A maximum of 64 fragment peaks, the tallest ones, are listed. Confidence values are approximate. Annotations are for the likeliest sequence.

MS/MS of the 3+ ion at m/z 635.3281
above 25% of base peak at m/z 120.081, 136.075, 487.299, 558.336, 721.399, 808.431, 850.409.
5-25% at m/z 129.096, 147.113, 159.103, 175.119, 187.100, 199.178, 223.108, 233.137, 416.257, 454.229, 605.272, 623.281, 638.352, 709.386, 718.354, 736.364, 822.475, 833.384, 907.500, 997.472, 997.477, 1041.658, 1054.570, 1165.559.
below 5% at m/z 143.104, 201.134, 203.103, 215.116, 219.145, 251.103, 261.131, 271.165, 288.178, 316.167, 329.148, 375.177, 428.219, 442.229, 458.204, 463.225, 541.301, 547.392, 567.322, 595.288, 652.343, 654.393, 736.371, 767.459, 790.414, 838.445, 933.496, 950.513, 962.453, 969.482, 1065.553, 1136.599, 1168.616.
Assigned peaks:
ion	m/z
y1 +R	175.12
y4 +GAL	416.26
y5 +A	487.30
y6 +A	558.34
y7 +Y	721.40
y8 +S	808.43
y9 +V	907.50
y10 +F	1054.57
y11 +N	1168.62
b6	623.28
b7 +L	736.36
b8 +N	850.41
b9 +F	997.48
y8-H2O	790.41
b5-H2O	458.20
b6-H2O	605.27
b7-H2O	718.35
b8-NH3	833.38
b11-H2O	1165.56
a6	595.29
a9	969.48
int(SY-CO)	223.11
int(SY)	251.10
imm(F)	120.08
imm(Y)	136.08
Shortlist:
- PYGGTFLNFVSYAAGALR (confident)
Monoisotopic mass: 1902.9628 Da
Backbone bonds with an ion: 10 of 17
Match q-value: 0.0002

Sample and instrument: Protein digestion was performed with trypsin.